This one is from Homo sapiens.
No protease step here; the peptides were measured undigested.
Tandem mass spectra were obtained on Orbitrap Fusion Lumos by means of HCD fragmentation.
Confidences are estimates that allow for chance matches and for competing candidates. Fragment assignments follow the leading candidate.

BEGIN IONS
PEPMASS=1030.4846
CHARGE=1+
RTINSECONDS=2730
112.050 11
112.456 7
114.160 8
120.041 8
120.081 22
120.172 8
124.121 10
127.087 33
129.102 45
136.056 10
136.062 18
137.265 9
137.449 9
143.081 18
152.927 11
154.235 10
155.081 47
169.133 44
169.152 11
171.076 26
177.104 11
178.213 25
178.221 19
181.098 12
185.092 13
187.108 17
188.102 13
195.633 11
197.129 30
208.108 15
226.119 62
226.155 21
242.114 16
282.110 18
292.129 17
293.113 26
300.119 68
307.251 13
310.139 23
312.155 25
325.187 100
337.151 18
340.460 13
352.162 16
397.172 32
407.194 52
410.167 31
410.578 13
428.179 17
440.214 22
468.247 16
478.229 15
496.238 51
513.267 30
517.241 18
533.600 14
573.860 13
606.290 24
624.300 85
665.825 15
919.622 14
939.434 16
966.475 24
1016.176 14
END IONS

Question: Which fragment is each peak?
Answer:
325.187 int. PVQ
624.300 b6
300.119 b3
407.194 y3
496.238 b5
397.172 b4
312.155 int. DPV
606.290 b6-H2O
310.139 y2
440.214 int. DPVQ
517.241 y4-H2O
292.129 y2-H2O
468.247 a5
478.229 b5-H2O
185.092 b2

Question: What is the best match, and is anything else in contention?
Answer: PSDPVQPQY, probability 99%

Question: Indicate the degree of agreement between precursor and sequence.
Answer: theoretical_mz=1030.4840; error=+0.6 ppm.